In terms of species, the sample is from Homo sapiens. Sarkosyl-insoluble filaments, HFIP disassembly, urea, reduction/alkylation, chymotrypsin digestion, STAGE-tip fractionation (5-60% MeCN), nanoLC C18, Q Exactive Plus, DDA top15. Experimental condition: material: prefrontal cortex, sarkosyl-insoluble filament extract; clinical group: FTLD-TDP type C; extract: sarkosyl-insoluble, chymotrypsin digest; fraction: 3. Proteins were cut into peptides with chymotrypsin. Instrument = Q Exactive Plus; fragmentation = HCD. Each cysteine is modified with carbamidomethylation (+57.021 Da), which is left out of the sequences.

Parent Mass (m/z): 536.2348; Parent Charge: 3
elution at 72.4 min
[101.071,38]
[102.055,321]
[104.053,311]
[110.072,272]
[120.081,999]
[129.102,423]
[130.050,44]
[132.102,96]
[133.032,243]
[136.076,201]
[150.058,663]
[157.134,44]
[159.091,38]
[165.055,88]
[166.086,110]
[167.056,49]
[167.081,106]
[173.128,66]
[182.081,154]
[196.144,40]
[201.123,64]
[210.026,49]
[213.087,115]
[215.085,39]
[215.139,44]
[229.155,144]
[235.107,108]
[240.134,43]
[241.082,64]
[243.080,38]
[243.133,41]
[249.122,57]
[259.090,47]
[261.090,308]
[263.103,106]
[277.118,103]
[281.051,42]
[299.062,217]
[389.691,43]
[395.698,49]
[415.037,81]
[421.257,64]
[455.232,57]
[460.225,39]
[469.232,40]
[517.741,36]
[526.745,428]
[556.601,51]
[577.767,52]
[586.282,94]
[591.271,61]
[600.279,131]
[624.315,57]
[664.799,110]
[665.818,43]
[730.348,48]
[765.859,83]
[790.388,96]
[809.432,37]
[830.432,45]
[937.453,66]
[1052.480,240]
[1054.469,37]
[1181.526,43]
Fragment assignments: y1 (150.058), b7 (790.388), b7^2 (395.698), b8 (937.453), b8^2 (469.232), b9 (1052.480), b9^2 (526.745), b10^2 (600.279), b11^2 (664.799), y2-18 (261.090), b8-18^2 (460.225), b9-18^2 (517.741), b10-18^2 (591.271), internal-FD-28 (235.107), internal-EE-18 (241.082), internal-EF-28 (249.122), internal-EE (259.090), internal-FD (263.103), internal-EF (277.118), Imm-E (102.055), Imm-M (104.053), Imm-F (120.081)
Best hit: KRMTGSEFDFEEM
Posterior probability: 99%
Chemical formula: C68H103N17O24S2
Precursor error: +1.4 ppm
Explained intensity: 54%
Cleavages seen: 6 of 12
Protein: Rab GDP dissociation inhibitor beta (GDI2, P50395)
Protein positions: 422-434